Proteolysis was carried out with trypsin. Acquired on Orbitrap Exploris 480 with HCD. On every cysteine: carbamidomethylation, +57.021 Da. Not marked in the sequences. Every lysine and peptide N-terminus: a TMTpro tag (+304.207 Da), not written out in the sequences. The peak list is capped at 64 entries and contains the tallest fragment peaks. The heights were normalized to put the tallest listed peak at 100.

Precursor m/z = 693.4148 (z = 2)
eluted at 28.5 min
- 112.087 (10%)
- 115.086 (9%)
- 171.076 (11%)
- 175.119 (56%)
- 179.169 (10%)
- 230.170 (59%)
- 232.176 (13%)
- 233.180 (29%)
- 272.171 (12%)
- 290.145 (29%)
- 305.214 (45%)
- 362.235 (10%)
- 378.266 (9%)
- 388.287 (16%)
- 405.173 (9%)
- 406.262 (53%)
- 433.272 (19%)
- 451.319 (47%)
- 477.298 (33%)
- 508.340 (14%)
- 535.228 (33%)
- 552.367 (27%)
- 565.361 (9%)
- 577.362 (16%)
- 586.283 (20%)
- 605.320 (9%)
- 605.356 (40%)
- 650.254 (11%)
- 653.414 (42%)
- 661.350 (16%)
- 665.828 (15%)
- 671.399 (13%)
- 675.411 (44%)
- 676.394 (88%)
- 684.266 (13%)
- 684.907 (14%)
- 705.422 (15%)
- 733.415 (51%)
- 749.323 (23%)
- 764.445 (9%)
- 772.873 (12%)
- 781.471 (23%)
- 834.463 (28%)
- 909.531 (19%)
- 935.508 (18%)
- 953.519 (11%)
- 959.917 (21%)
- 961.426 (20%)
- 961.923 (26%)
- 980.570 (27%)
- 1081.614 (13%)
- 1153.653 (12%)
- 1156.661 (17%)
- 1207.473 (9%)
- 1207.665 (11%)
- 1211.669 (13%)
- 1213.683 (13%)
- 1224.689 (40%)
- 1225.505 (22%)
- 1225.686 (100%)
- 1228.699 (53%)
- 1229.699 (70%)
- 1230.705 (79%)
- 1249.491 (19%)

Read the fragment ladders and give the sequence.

With a charge of 2+, the precursor at m/z 693.4148 amounts to 1384.815 Da as a neutral molecule.

y ladder from the C-terminus, baseline water + proton = 19.018:
y1 451.319: +432.301 = K(+304.21)
y2 552.367: +101.048 = T
y3 653.414: +101.047 = T
y4 781.471: +128.057 = Q
y5 909.531: +128.060 = Q
y6 980.570: +71.039 = A
Gap between the last y ion and the whole peptide (MH+): 405.25 = T with the terminal +304.21

b series, N-terminal residue first, counted from a proton (1.007):
b1 406.262: +405.255 = T with the terminal +304.21
b2 477.298: +71.036 = A
b3 605.356: +128.058 = Q
b4 733.415: +128.059 = Q
b5 834.463: +101.048 = T
b6 935.508: +101.045 = T
Interval from the last b ion to the full peptide (MH+ less H2O): 432.30 = K(+304.21)

With a calculated mass of 1384.817 Da, TAQQTTK is the matched peptide.

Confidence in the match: confident
Assignments: tag ion 305.214 | a1 378.266 | b1 406.262 | y1 451.319 | b2 477.298 | y2 552.367 | a3 577.362 | b3 605.356 | y3 653.414 | parent-17^2 684.907 | a4 705.422 | b4 733.415 | y4-17 764.445 | y4 781.471 | b5 834.463 | y5 909.531 | b6 935.508 | y6 980.570